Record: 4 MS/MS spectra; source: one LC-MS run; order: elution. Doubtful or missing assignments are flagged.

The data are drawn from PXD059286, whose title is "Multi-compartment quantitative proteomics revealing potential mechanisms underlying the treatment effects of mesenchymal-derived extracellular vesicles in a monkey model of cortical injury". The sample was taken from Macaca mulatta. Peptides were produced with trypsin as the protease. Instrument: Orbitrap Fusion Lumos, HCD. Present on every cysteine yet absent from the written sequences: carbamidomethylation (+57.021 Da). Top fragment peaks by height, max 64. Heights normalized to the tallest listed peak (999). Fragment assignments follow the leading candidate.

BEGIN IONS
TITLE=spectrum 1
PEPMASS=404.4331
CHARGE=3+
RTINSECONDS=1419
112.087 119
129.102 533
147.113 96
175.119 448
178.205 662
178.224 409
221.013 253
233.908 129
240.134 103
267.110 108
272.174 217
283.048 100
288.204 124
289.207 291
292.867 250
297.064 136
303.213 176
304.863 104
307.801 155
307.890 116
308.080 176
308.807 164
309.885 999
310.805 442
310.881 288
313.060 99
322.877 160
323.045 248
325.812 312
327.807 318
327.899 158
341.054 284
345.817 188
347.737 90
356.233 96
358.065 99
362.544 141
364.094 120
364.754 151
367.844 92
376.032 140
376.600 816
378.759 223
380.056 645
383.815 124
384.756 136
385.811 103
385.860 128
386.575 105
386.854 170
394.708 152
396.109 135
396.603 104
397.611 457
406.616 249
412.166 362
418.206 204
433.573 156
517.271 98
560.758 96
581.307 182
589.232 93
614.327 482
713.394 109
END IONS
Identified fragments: no ion series assigned
Proposed sequence: no confident match

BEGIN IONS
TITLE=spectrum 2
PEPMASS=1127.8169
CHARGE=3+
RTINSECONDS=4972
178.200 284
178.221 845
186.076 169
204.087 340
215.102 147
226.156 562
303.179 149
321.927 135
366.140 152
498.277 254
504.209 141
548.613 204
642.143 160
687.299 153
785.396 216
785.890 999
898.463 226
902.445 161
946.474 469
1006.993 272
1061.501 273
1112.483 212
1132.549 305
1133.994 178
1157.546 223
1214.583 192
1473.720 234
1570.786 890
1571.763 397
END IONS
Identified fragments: no ion series assigned
Proposed sequence: unidentified

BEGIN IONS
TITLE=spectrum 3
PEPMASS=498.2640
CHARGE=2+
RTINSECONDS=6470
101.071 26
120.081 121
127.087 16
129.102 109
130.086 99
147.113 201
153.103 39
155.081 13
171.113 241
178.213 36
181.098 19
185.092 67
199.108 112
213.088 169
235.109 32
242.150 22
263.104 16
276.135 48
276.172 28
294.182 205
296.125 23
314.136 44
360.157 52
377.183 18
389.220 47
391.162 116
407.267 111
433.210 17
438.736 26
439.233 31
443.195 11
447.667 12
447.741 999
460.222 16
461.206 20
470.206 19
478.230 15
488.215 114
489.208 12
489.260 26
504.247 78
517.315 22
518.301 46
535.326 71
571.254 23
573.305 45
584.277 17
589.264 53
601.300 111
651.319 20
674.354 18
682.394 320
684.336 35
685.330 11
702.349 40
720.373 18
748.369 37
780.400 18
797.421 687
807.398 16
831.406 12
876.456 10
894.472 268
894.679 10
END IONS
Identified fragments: [(147.113, "y1"), (294.182, "y2"), (407.267, "y3"), (535.326, "y4"), (185.092, "b2"), (461.206, "b4"), (589.264, "b5"), (702.349, "b6"), (129.102, "y1-H2O"), (130.086, "y1-NH3"), (276.172, "y2-H2O"), (517.315, "y4-H2O"), (518.301, "y4-NH3"), (443.195, "b4-H2O"), (571.254, "b5-H2O"), (684.336, "b6-H2O"), (831.406, "b7-H2O"), (433.210, "a4"), (674.354, "a6"), (489.260, "precursor-H2O^2+"), (389.220, "int QLF"), (101.071, "Q immonium"), (120.081, "F immonium")]
Proposed sequence: SPFEQLFK 0.30; alternatively SPEFQFLK 0.15; alternatively SPFEQFLK 0.10; alternatively another sequence or form 0.45
The order of two neighbouring residues is in doubt.

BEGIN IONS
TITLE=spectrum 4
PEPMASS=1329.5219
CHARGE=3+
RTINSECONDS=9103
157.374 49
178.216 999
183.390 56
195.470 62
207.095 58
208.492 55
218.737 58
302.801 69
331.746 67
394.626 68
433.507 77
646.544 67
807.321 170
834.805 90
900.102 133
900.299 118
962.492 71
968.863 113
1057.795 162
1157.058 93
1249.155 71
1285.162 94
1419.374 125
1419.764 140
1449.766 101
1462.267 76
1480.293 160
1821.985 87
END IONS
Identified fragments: no ion series assigned
Proposed sequence: unidentified